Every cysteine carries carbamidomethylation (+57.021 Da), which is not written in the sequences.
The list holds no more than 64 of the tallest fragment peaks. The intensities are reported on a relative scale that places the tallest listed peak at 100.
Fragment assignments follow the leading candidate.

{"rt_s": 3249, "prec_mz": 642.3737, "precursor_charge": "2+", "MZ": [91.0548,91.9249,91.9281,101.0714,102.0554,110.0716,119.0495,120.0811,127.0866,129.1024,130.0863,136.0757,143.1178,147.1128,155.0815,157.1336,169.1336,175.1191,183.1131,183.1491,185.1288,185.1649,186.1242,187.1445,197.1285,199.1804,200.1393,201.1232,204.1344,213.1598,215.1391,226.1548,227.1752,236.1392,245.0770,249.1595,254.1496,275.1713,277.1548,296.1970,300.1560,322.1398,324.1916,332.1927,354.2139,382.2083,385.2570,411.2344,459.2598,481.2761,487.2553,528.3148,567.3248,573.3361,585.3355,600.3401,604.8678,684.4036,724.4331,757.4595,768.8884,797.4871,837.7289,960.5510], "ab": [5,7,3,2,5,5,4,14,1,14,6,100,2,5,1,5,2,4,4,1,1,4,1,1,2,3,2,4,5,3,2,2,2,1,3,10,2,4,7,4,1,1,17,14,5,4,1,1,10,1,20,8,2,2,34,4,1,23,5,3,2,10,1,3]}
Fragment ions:
m/z 101.0714: imm Q
m/z 127.0866: int(GP-CO)
m/z 129.1024: y1-H2O
m/z 130.0863: y1-NH3
m/z 136.0757: imm Y
m/z 147.1128: y1
m/z 155.0815: int(GP)
m/z 169.1336: int(PV-CO)
m/z 183.1131: a2
m/z 185.1649: int(VL-CO)
m/z 186.1242: y2-H2O
m/z 197.1285: int(PV)
m/z 204.1344: y2
m/z 213.1598: int(VL)
m/z 249.1595: int(LY-CO)
m/z 254.1496: int(VGP)
m/z 275.1713: y3
m/z 277.1548: int(LY)
m/z 296.1970: a3
m/z 324.1916: b3
m/z 332.1927: y4
m/z 382.2083: int(PVGAG)
m/z 459.2598: a4
m/z 487.2553: b4
m/z 528.3148: y6
m/z 585.3355: y7
m/z 600.3401: b5
m/z 684.4036: y8
m/z 797.4871: y9
m/z 960.5510: y10
Possible identities:
1. [-17.0265]-QVLYLVGPVGAGK | very high
Mods: cyclisation to pyroglutamate on the N-terminus | Formula: C61H98N14O16 | Explained intensity: 76% | Bonds covered: 9 of 12 | Protein: Serine protein kinase, PrkA (Cthe_1205, A3DEQ8) | Protein's organism: Acetivibrio thermocellus | Neutral mass: 1282.733 Da

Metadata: Conditions of this sample: organism: SEM1b microbial consortium (Ruminiclostridium thermocellum, Coprothermobacter proteolyticus, Methanothermobacter thermautotrophicus and others); material: cells from culture; medium: spruce cellulose medium; time: 13 h. The protease here was trypsin. Which instrument and fragmentation? Q Exactive and HCD.